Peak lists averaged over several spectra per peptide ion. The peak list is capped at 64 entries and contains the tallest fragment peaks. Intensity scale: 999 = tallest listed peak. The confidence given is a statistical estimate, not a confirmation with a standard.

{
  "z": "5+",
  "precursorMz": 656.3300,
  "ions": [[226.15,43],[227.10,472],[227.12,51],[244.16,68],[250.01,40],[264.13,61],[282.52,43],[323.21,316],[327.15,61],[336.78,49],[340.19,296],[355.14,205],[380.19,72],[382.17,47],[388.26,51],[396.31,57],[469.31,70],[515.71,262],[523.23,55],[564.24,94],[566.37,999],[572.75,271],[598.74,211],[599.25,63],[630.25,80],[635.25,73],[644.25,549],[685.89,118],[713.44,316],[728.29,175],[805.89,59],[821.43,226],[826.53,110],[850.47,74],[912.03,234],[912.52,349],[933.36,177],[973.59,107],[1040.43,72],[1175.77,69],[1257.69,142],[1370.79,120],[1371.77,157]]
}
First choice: SCDKTHTC[+57.0215]PPC[+57.0215]PAPELLGGPSVFLFPPKPK (confidence 0.90)
Bonds covered: 12 of 29 | Residues the ladder does not order: S1-C8, P12-A13, P14-L17, G18-V22, P27-K28, P29-K30
Annotation: 226.15: y2-H2O+ | 227.10: internal PE | 244.16: y2+ | 323.21: internal PPK | 340.19: internal PEL | 355.14: internal C[+57.0215]PP | 469.31: y4+ | 515.71: b9++ | 523.23: internal PPC[+57.0215]PA | 564.24: b10++ | 566.37: y5+ | 635.25: b11-H2O++ | 644.25: b11++ | 685.89: y13++ | 713.44: y6+ | 728.29: b13++ | 826.53: y7+ | 912.03: y17++ | 912.52: y17++ isotope | 933.36: b8+ | 973.59: y8+ | 1370.79: y13+

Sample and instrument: MS2 fragmentation method: HCD.